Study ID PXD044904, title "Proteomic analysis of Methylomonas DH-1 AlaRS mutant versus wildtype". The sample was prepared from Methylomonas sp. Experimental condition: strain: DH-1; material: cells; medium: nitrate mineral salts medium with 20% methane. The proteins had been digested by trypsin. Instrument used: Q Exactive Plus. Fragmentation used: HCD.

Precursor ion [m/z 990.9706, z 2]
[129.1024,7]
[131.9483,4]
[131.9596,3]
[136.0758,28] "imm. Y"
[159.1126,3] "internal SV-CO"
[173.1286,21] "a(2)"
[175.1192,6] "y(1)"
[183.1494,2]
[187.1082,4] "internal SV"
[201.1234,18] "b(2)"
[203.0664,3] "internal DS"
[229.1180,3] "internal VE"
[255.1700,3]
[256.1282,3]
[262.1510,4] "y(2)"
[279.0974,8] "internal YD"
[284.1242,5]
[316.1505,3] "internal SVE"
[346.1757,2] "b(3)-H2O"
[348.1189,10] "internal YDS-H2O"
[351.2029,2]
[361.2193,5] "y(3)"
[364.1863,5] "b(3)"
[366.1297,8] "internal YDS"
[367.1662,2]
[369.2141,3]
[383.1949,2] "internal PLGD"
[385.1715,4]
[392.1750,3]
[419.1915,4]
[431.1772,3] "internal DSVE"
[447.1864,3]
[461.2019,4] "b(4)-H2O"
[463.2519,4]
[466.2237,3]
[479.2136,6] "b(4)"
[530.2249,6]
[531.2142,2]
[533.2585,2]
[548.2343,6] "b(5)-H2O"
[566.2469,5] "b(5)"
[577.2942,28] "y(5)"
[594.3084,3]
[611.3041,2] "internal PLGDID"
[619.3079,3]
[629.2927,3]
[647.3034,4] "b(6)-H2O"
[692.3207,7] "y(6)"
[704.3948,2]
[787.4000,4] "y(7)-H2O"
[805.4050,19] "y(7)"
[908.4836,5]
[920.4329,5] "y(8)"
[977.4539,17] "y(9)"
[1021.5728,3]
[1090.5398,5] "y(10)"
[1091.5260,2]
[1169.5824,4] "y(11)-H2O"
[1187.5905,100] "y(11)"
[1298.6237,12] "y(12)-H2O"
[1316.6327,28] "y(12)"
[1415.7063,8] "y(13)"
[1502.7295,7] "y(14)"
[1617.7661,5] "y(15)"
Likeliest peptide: SLYDSVEPLGDIDSEVSR, probability 0.99
PTMs: none; Chemical formula: C84H133N21O34; Calculated mass: 1979.9324 Da; Precursor error: -2.9 ppm; Bonds covered: 15 of 17; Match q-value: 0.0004; Precursor neutral mass: 1979.927 Da; Residues whose order the peaks leave open: S1-L2, S14-E15